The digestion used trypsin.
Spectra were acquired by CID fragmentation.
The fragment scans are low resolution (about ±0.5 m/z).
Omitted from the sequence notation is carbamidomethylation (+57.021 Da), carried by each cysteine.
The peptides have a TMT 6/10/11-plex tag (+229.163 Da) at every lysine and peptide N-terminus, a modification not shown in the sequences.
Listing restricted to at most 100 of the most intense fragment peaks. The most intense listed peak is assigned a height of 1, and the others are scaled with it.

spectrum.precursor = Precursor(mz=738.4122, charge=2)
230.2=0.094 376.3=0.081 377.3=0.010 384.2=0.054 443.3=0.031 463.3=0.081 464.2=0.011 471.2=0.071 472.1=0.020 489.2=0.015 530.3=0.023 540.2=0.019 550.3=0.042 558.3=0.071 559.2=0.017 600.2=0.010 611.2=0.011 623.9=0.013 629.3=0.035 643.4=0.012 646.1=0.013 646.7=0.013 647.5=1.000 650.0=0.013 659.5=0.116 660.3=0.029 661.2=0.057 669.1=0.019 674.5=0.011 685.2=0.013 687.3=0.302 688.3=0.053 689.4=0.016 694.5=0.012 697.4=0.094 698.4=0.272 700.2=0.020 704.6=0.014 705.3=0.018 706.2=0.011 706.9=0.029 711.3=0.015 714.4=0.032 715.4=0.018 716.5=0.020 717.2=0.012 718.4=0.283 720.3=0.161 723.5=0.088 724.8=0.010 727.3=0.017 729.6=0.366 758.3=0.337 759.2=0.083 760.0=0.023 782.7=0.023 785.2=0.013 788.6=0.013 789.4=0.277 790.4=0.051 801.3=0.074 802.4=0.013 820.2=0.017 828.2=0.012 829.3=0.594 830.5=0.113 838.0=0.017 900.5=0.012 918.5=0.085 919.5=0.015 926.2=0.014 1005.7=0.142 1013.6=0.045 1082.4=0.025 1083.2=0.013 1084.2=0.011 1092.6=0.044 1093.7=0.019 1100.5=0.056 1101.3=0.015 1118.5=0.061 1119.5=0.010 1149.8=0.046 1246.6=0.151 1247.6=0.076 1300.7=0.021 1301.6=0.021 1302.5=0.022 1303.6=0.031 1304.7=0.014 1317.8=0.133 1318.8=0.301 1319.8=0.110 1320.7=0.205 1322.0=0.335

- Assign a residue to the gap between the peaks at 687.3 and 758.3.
  Delta = 71.0; match: alanine (A) (residue mass 71.0).

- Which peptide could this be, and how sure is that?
  PGSSEAAPSSK (prob. 0.99)

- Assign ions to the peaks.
  y1 at 376.3, y2 at 463.3, y3 at 550.3, y4 at 647.5, y5 at 718.4, y6 at 789.4, y7 at 918.5, y8 at 1005.7, y9 at 1092.6, b2 at 384.2, b3 at 471.2, b4 at 558.3, b5 at 687.3, b6 at 758.3, b7 at 829.3, b10 at 1100.5, y4-H2O at 629.3, a3 at 443.3, a4 at 530.3, parent-H2O^2+ at 729.6, y1 iso1 at 377.3, y2 iso1 at 464.2, b3 iso1 at 472.1, b4 iso1 at 559.2, b5 iso1 at 688.3, b6 iso1 at 759.2, y6 iso1 at 790.4, b7 iso1 at 830.5, y7 iso1 at 919.5, y9 iso1 at 1093.7, b10 iso1 at 1101.3

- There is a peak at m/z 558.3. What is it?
  The ion b4 gives the peak at m/z 558.3; it corresponds to the first 4 residues (PGSS), charge 1+.

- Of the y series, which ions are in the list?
  y1, y2, y3, y4, y5, y6, y7, y8 and y9.

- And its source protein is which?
  Brain acid soluble protein 1 (BASP1, P80723), residues 174 to 184.

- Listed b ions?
  b2, b3, b4, b5, b6, b7 and b10.